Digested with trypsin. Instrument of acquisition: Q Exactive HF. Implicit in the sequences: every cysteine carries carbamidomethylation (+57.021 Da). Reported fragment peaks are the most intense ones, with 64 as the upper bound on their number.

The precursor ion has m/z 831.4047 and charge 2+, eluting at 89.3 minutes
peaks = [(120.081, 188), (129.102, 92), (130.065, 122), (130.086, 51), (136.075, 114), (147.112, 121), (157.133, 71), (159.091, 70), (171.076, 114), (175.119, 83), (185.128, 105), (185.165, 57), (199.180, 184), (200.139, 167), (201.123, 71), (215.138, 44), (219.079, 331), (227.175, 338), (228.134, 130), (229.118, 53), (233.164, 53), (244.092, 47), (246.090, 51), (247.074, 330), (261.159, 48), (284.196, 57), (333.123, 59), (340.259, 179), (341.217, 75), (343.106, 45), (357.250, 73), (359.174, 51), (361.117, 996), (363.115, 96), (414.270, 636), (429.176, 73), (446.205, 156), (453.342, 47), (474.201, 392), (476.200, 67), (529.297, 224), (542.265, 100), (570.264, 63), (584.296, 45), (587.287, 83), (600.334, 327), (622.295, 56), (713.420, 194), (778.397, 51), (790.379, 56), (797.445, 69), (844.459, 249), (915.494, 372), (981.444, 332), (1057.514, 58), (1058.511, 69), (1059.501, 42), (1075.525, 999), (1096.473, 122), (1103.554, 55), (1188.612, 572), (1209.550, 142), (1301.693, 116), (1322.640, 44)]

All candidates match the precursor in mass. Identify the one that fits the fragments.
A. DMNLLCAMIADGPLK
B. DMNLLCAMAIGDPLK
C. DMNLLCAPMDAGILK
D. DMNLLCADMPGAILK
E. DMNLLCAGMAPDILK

Candidate A: DMNLLCAMIADGPLK.

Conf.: confident
Peak assignments: y1 +K 147.11, y3 +PL 357.25, y4 +G 414.27, y5 +D 529.30, y6 +A 600.33, y7 +I 713.42, y8 +M 844.46, y9 +A 915.49, y10 +C 1075.53, y11 +L 1188.61, y12 +L 1301.69, b2 +DM 247.07, b3 +N 361.12, b4 +L 474.20, b5 +L 587.29, y1-H2O 129.10, y1-NH3 130.09, y10-H2O 1057.51, b3-H2O 343.11, b5-NH3 570.26, a2 219.08, a3 333.12, a4 446.21, internal IA-CO 157.13, internal IA 185.13, internal NL-CO 200.14, internal NL 228.13, internal ADG 244.09, internal MN 246.09, internal NLL 341.22, internal MNL 359.17, internal CAM 363.12, internal LCAM 476.20, y10-H2O M+1 1058.51
Likely interfering peptide: LLLILDPFDCSSLR, charge 2, m/z 831.45; its peaks: y1 175.12, b2 227.18, b3 340.26, b4 453.34, y5 622.30, y8 981.44, y9 1096.47, y10 1209.55, y11 1322.64